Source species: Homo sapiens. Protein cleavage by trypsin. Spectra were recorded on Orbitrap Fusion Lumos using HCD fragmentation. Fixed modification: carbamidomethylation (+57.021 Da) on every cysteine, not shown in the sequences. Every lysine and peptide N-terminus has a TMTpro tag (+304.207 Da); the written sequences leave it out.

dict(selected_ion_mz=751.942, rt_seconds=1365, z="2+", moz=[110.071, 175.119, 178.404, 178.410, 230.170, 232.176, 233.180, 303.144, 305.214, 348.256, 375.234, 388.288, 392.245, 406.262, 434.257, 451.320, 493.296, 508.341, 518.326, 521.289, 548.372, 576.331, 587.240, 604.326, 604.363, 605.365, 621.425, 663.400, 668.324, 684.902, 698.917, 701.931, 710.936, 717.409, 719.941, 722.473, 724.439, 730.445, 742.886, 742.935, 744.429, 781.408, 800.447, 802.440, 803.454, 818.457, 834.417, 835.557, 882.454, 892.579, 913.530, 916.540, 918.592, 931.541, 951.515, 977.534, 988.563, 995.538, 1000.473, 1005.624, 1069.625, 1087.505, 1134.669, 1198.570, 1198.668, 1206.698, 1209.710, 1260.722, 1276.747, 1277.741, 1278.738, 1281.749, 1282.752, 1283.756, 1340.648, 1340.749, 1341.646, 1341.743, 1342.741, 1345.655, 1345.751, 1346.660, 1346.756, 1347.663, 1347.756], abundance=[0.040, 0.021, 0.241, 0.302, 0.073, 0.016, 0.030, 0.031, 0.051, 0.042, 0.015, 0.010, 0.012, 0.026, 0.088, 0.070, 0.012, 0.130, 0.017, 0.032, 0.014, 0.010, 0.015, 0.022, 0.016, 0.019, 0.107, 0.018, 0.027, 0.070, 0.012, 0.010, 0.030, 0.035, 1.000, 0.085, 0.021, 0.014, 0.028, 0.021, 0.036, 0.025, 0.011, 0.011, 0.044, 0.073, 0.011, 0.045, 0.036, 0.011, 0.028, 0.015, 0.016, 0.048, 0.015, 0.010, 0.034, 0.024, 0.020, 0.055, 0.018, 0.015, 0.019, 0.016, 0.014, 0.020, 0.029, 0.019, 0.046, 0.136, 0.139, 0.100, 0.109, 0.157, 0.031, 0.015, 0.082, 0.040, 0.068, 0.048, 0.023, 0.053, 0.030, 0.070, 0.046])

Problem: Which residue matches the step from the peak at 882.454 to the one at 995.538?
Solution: It works out to 113.084, which fits leucine or isoleucine (L/I) (residue mass 113.084).

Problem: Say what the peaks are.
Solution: 451.320 -> y1 +K | 508.341 -> y2 +G | 621.425 -> y3 +L | 722.473 -> y4 +T | 835.557 -> y5 +L | 1069.625 -> y7 +SM(ox) | 434.257 -> b1 +E | 521.289 -> b2 +S | 668.324 -> b3 +M(ox) | 781.408 -> b4 +L | 882.454 -> b5 +T | 995.538 -> b6 +L | 918.592 -> y6-CH4SO | 1005.624 -> y7-CH4SO | 604.326 -> b3-CH4SO | 717.409 -> b4-CH4SO | 818.457 -> b5-CH4SO | 931.541 -> b6-CH4SO | 977.534 -> b6-H2O | 988.563 -> b7-CH4SO | 406.262 -> a1 | 493.296 -> a2 | 719.941 -> p-CH4SO 2+ | 742.935 -> p-H2O 2+ | 305.214 -> cleaved tag

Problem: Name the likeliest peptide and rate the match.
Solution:
* ESM(ox)LTLGK: 0.99

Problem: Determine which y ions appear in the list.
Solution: y1, y2, y3, y4, y5 and y7.

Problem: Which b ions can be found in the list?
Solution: b1, b2, b3, b4, b5 and b6.